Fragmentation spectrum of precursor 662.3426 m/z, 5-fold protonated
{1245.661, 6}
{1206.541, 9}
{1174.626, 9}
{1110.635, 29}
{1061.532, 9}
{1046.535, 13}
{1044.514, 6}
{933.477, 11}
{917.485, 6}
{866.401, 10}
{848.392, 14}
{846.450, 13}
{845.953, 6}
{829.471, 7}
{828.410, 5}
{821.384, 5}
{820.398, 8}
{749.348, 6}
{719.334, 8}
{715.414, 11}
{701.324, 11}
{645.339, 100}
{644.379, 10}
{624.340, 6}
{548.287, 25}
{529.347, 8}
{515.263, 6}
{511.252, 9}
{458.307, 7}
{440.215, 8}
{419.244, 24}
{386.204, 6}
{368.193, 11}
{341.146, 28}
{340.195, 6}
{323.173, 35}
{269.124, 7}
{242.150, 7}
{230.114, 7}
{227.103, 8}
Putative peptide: GAGTVFDAFPDQVAIQLNDTHPALAIPELMR (confidence 90%)
Mods: none
Elemental formula: C148H231N39O45S
Error: +1.8 ppm
Source protein: Glycogen phosphorylase, liver form (PYGL, P06737)
Location: 322-352
Species: Homo sapiens
Measured neutral mass: 3306.677 Da
Order not fixed by the main ion series: G1-V5, F6-A8, P10-Q12, V13-Q16, L17-H21, P22-I26, L29-R31
Matched peaks: y3 +LMR = 419.244, y4 +E = 548.287, y5 +P = 645.339, y5++ = 323.173, y10 = 1110.635, y15++ = 845.953, b5 = 386.204, b8 +FDA = 719.334, b9 +F = 866.401, b12 +PDQ = 1206.541, b4-H2O = 269.124, b5-H2O = 368.193, b6-H2O = 515.263, b8-H2O = 701.324, b9-H2O = 848.392, int(PE) = 227.103, int(AGT) = 230.114, int(IQ) = 242.150, int(PDQ) = 341.146, int(PDQV) = 440.215, int(PDQVA) = 511.252
Looks chimeric with: LALADAGDTVEDANFVEAMADAGILR (4+, m/z 662.83): y4 = 458.307, y5 = 529.347, y7 = 715.414, b9 = 828.410, y8 = 846.450, y9 = 917.485, y10 = 1046.535

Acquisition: The material is from Homo sapiens. Sample details: material: cell line; strain: OVCAR5. Protease used: trypsin. Note that fragmentation was by HCD.